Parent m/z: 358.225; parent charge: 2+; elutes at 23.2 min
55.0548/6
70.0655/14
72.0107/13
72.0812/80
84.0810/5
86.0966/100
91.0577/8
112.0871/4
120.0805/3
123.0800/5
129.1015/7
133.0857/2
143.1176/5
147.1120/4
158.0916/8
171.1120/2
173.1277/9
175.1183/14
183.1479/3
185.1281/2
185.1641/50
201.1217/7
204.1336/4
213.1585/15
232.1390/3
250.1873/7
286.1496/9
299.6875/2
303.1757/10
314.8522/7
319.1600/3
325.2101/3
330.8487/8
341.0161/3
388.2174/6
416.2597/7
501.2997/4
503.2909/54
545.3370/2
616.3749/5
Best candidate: VLSIAGR
Confidence: good
Mods: none
Elemental formula: C31H58N10O9
Calculated mass: 714.4388 Da
Share of listed intensity explained: 75%
Measured neutral mass: 714.435 Da
Stretches of unproven order: none
Annotated peaks: immonium V (72.0812) | immonium L/I (86.0966) | immonium R-NH3 (112.0871) | y1-NH3 (158.0916) | int LS-CO (173.1277) | y1 (175.1183) | int IA (185.1281) | a2 (185.1641) | int LS (201.1217) | b2 (213.1585) | y2 (232.1390) | y3-NH3 (286.1496) | y6-H2O²⁺ (299.6875) | y3 (303.1757) | y4 (416.2597) | y5 (503.2909) | y6 (616.3749)

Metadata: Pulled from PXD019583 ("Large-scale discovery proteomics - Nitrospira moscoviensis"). Sample origin: Nitrospira moscoviensis. Sample details: run type: fraction series; strain: M-1; genome: NZ_CP011801.1; material: cells; medium: NOB mineral salts medium with nitrite; setting: membrane bioreactor, steady state; extract: soluble protein fraction, high pH reversed-phase fractionated; fraction: high pH fraction 8. Cleavage enzyme: trypsin. Mass spectrometer used: Q Exactive.